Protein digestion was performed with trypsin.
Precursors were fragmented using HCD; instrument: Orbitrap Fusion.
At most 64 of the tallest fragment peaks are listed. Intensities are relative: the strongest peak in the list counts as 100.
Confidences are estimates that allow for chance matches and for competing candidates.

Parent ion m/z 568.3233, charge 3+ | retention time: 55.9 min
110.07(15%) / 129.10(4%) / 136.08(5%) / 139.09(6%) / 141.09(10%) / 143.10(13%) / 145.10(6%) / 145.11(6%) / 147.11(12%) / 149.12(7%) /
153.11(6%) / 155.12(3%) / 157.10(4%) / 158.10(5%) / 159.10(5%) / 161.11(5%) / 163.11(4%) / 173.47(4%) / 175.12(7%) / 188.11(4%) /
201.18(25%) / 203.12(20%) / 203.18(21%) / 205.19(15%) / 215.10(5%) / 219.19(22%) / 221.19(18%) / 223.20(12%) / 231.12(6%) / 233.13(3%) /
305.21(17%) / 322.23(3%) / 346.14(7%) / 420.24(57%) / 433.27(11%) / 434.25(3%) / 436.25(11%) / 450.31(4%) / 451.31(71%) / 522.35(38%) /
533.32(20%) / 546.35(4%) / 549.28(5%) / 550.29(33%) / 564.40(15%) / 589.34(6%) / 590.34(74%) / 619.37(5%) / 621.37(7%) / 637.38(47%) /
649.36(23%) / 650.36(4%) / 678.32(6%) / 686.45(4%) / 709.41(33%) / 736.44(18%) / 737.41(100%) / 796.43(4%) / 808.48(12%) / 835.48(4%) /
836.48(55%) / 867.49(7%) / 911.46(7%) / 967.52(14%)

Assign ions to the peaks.
- y_1, 451.31
- y_2, 522.35
- y_3, 637.38
- y_4, 736.44
- y_5, 867.49
- y_5^2, 434.25
- b_1, 420.24
- b_2, 533.32
- b_3, 590.34
- b_4, 737.41
- b_5, 836.48
- b_6, 967.52
- y_3-18, 619.37
- a_4, 709.41
- a_5, 808.48
- internal VM-28, 203.12
- internal VD, 215.10
- internal VM, 231.12
- internal MVD, 346.14

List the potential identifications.
[+304.2054]-DIGFVMVDAK[+304.2054]
Confidence: secure
Competing matches: none found

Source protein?
Calsequestrin (A0A8D0QQC6), residues 88 to 97 (not unique: other genes encoding it, 23).

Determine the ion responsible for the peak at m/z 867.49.
At m/z 867.49 the ion is y_5, which denotes the last 5 residues (MVDAK), charge 1+.

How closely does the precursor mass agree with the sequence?
Calc. m/z 568.3268, error -6.1 ppm.